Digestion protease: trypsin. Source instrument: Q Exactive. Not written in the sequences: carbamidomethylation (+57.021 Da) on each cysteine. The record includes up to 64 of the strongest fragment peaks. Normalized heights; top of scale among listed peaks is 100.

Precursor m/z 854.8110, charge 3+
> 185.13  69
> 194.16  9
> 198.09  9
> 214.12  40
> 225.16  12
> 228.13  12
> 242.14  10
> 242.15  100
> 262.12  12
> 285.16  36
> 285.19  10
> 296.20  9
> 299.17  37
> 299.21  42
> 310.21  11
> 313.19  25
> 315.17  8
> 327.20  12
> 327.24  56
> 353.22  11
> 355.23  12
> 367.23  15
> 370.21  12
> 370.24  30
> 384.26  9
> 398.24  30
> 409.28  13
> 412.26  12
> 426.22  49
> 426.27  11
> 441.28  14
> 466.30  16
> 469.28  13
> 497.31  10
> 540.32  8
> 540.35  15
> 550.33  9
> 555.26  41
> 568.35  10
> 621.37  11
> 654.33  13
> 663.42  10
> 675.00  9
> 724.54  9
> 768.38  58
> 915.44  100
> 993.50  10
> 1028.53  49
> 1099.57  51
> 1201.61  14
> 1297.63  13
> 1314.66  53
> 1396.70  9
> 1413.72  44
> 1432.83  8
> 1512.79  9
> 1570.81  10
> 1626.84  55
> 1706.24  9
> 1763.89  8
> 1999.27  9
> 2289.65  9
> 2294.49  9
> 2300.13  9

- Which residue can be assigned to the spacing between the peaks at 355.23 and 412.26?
  It works out to 57.03, which fits glycine (G) (residue mass 57.02).

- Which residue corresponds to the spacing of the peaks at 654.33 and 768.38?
  The observed gap, 114.05, agrees with the residue mass of asparagine (N), 114.04.

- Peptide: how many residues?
  Its length is 27 residues.

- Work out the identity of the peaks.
  426.22 = y4; 555.26 = y5; 654.33 = y6; 768.38 = y7; 915.44 = y8; 1028.53 = y9; 1099.57 = y10; 1314.66 = y12; 1413.72 = y13; 1512.79 = y14; 1626.84 = y16; 185.13 = b2; 242.15 = b3; 355.23 = b4; 412.26 = b5; 568.35 = b7; 1297.63 = y12-NH3; 1396.70 = y13-NH3; 550.33 = b7-H2O; 663.42 = b8-H2O; 327.24 = a4; 384.26 = a5; 540.35 = a7; 214.12 = internal-VN; 228.13 = internal-GIG; 262.12 = internal-FN; 299.17 = internal-AGIG; 313.19 = internal-VVN; 315.17 = internal-VNT; 327.20 = internal-GIGV; 370.21 = internal-GVVN

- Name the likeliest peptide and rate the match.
  LAGIGVGLAALGGVVNTALFNVEGGHR
How sure: 0.99
Alternatives: none in contention

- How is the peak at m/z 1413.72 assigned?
  At m/z 1413.72: y13, corresponding to the last 13 residues (VNTALFNVEGGHR), charge 1+.

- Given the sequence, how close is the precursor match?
  Taking 854.8099 as the calculated m/z, the error equals +1.3 ppm.

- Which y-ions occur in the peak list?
  y4, y5, y6, y7, y8, y9, y10, y12, y13, y14 and y16.

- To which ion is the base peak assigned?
  It is b3 at m/z 242.15: the first 3 residues (LAG), charge 1+.